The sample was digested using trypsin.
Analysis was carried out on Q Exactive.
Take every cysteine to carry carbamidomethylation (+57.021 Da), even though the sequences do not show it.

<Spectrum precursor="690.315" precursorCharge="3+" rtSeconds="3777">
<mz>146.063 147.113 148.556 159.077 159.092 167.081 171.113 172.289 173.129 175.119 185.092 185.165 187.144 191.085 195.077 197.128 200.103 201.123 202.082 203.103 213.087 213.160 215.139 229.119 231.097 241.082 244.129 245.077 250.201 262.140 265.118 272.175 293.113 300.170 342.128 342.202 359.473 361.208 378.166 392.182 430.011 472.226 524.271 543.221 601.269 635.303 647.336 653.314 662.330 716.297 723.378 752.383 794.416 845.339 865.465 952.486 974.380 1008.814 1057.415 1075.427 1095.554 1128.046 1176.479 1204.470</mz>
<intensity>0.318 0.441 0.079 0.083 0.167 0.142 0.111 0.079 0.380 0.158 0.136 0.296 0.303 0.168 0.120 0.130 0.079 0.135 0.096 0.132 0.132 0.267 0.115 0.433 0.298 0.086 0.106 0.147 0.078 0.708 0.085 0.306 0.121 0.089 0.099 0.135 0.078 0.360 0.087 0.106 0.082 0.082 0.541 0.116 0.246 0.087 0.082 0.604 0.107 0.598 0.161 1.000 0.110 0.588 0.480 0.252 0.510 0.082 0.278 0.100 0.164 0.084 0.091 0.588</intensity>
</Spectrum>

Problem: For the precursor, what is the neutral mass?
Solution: It is 2067.923 Da, since (m/z − 1.00728) × 3 gives that value.

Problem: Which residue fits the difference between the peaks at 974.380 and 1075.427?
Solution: Observed 101.047, residue mass 101.048, matched to threonine (T).

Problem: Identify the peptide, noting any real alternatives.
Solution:
1. SNRNEDEETEIVEYVDK: confident, 99%

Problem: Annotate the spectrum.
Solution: 147.113 (y1), 185.165 (IV-CO internal), 201.123 (VE-CO internal), 202.082 (b2), 203.103 (ET-CO internal), 213.087 (ET-H2O internal), 213.160 (IV internal), 229.119 (VE internal), 231.097 (ET internal), 244.129 (y2-H2O), 245.077 (ED internal), 262.140 (y2), 265.118 (EY-CO internal), 293.113 (EY internal), 342.202 (EIV internal), 361.208 (y3), 378.166 (YVD internal), 392.182 (VEY internal), 472.226 (b4), 524.271 (y4), 601.269 (b5), 635.303 (y5-H2O), 653.314 (y5), 716.297 (b6), 752.383 (y6), 845.339 (b7), 865.465 (y7), 974.380 (b8), 1057.415 (b9-H2O), 1075.427 (b9), 1095.554 (y9), 1176.479 (a10), 1204.470 (b10)

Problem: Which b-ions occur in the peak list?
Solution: b2, b4, b5, b6, b7, b8, b9 and b10.

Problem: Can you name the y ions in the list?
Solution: y1, y2, y3, y4, y5, y6, y7 and y9.

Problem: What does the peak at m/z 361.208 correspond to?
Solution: That peak, m/z 361.208, is y3: the last 3 residues (VDK), charge 1+.

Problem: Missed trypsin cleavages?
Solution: After R3; 1 in total.